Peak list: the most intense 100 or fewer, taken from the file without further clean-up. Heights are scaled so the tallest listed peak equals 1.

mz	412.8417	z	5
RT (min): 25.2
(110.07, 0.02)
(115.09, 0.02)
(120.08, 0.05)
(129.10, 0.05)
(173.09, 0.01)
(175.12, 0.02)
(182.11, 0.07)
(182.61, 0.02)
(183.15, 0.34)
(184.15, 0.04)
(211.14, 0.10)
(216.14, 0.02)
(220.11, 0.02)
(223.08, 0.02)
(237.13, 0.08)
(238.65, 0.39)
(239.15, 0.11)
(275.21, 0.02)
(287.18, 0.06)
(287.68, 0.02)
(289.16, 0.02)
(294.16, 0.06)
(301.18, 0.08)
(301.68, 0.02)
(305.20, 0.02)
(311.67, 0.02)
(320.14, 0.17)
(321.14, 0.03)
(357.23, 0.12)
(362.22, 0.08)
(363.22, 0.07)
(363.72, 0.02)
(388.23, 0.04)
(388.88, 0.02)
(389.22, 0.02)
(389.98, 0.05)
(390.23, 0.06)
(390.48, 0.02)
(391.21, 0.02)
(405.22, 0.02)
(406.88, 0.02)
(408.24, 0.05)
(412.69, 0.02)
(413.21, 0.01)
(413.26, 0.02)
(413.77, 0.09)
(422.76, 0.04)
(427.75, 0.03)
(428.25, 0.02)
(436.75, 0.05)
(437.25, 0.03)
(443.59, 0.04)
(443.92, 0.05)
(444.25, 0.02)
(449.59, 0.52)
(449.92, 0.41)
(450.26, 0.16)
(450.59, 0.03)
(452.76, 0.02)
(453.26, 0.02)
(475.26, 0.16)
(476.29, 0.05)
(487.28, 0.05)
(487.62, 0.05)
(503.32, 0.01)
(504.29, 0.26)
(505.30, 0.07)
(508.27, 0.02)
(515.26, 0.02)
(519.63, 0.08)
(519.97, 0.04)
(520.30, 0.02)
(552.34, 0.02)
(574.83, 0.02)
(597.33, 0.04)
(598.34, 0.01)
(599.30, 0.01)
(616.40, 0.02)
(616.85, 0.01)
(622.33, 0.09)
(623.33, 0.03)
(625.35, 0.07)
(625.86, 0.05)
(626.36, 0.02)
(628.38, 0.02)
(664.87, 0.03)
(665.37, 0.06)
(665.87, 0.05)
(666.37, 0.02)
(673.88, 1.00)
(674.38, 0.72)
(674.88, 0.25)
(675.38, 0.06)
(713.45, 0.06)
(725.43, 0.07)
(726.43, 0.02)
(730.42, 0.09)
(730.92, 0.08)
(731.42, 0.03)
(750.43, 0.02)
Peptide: VHGPIPLPTRIEKFSVNR
Reliability: 99%
Modifications: none; Formula: C94H154N28O24; Monoisotopic mass: 2059.1691 Da; Error: +1.5 ppm; Explained intensity: 71%; Backbone bonds with an ion: 14 of 17; Protein: Small ribosomal subunit protein uS10 (rpsJ, B2UMU1); Position in protein: 36-53; Precursor neutral mass: 2059.172 Da
Peak identities: 673.88 y11^2+, 674.38 y11^2+ isotope, 449.59 y11^3+, 449.92 y11^3+ isotope, 183.15 int PI-CO, 504.29 b5, 674.88 y11^2+ 2nd isotope, 475.26 y4, 450.26 y11^3+ 2nd isotope, 211.14 int PI, 730.42 y12^2+, 622.33 y5, 237.13 b2, 730.92 y12^2+ isotope, 519.63 y13^3+, 301.18 b6^2+, 505.30 b5 isotope, 625.35 y10^2+, 725.43 int PTRIEK, 665.37 y11-NH3^2+, 294.16 b3, 675.38 y11^2+ 3rd isotope, 120.08 imm. F, 625.86 y10^2+ isotope, 487.28 y12^3+, 665.87 y11-NH3^2+ isotope, 487.62 y12^3+ isotope, 519.97 y13^3+ isotope, 184.15 int PI-CO isotope, 597.33 int PTRIE, 388.23 y3, 731.42 y12^2+ 2nd isotope, 664.87 y11-H2O^2+, 450.59 y11^3+ 3rd isotope, 623.33 y5 isotope, 311.67 y5^2+, 175.12 y1, 301.68 b6^2+ isotope, 726.43 int PTRIEK isotope, 750.43 y6, 110.07 imm. H, 520.30 y13^3+ 2nd isotope, 666.37 y11-NH3^2+ 2nd isotope, 574.83 y9^2+, 626.36 y10^2+ 2nd isotope, 289.16 y2, 405.22 int HGPI, 391.21 b4, 616.85 y10-NH3^2+, 598.34 int PTRIE isotope

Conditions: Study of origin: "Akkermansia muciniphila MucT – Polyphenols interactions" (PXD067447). Organism of origin: Akkermansia muciniphila ATCC BAA-835. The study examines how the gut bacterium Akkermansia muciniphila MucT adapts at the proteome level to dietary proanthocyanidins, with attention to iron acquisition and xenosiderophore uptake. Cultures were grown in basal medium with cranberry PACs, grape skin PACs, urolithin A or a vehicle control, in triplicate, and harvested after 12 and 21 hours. Experimental condition: strain: MucT (ATCC BAA-835); material: cells; medium: basal medium; treatment: vehicle control; time: 21 h. Protease used: trypsin. Acquired on Orbitrap Exploris 480 with HCD.